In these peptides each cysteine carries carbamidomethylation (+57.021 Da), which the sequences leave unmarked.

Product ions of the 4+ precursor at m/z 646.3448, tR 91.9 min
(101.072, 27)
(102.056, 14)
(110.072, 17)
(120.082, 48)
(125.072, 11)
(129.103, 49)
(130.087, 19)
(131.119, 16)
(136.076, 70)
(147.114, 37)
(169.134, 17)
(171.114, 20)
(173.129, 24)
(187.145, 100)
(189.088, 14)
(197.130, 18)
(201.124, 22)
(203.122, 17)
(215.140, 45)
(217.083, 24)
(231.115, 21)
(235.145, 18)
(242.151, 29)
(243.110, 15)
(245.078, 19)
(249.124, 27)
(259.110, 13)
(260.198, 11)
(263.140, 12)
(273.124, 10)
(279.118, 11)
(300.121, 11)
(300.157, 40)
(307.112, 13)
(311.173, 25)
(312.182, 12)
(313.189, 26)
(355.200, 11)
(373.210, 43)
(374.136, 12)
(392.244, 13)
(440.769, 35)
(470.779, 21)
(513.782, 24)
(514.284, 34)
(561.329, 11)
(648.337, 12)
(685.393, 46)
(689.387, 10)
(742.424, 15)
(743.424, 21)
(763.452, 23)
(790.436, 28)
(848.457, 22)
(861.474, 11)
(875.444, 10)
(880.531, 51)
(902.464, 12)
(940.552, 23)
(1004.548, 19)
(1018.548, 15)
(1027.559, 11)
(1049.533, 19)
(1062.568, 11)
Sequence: TLASPVNPSDINQIQGVYPSKPEK (confidence 90%)
Modifications: none | Precursor mass error: +4.4 ppm | Matched intensity: 41% | Bonds covered: 6 of 23 | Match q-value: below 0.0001 | Source protein: enoyl-[acyl-carrier-protein] reductase (ETR1, A0A1D8PIW1) | Position in protein: 40-63 | Taxon: Candida albicans | Observed mass: 2581.350 Da | Order not fixed by the main ion series: T1-L2, A3-S4, P5-Q15, G16-V17, P19-E23
Peak assignments:
| m/z | ion |
|---|---|
| 147.114 | y1 +K |
| 685.393 | y6 |
| 848.457 | y7 +Y |
| 1004.548 | y9 +GV |
| 215.140 | b2 +TL |
| 373.210 | b4 +AS |
| 129.103 | y1-H2O |
| 130.087 | y1-NH3 |
| 242.151 | y4-H2O²⁺ |
| 197.130 | b2-H2O |
| 355.200 | b4-H2O |
| 187.145 | a2 |
| 300.121 | internal-PSD |
| 311.173 | internal-PVN |
| 313.189 | internal-PSK |
| 101.072 | imm. Q |
| 102.056 | imm. E |
| 136.076 | imm. Y |

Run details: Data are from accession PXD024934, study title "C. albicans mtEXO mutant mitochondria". The sample was sourced from Candida albicans. Experimental condition: material: isolated mitochondria; extract: FASP trypsin digest. The enzyme used for digestion was trypsin. Spectra were acquired by HCD fragmentation; the instrument was LTQ Orbitrap Elite.